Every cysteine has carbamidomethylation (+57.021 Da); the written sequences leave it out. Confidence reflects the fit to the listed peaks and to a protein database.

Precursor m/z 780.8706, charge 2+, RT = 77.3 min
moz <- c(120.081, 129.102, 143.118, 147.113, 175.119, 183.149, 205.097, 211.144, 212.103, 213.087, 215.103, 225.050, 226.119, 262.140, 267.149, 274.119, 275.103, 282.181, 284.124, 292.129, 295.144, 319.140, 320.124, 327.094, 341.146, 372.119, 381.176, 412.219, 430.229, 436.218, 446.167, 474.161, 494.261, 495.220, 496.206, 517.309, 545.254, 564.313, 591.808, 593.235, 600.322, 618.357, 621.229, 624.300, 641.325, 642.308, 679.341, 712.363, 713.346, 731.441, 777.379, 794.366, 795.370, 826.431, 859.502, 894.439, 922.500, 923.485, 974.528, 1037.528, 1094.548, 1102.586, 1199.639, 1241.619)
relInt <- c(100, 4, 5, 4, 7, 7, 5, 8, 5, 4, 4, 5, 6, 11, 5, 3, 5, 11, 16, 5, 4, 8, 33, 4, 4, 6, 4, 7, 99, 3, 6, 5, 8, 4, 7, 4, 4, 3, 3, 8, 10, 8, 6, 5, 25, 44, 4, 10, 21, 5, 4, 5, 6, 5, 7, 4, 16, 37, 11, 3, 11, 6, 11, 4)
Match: DGFFGNPLAPN(deam)PADK
Chance of being right: 99%
Error: +0.7 ppm
Bonds covered: 11 of 14
Residues whose order the peaks leave open: D1-F3, P12-A13
Assigned peaks: 147.113: y1 | 262.140: y2 | 430.229: y4 | 545.254: y5 | 642.308: y6 | 713.346: y7 | 826.431: y8 | 923.485: y9 | 1037.528: y10 | 1094.548: y11 | 1241.619: y12 | 320.124: b3 | 129.102: y1-H2O | 412.219: y4-H2O | 624.300: y6-H2O | 621.229: b6-NH3 | 292.129: a3 | 183.149: int(PL-CO) | 205.097: int(GF) | 211.144: int(PL) | 212.103: int(NP) | 213.087: int(PN(deam)) | 267.149: int(FF-CO) | 282.181: int(PLA) | 284.124: int(APN(deam)) | 295.144: int(FF) | 319.140: int(FGN) | 381.176: int(APN(deam)P) | 494.261: int(PLAPN(deam)) | 496.206: int(PN(deam)PAD) | 120.081: immonium F

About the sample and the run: organism=Homo sapiens. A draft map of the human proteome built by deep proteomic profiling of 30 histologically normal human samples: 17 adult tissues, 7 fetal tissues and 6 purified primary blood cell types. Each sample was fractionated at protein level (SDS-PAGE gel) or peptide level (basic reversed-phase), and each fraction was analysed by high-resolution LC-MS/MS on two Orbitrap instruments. The sample: clinical group: histologically normal; time: fetal; material: placenta; extract: basic reversed-phase peptide fractionation; method: basic reversed-phase fractionation, LTQ Orbitrap Elite; fraction: 21. Digested with trypsin. Fragmentation by HCD.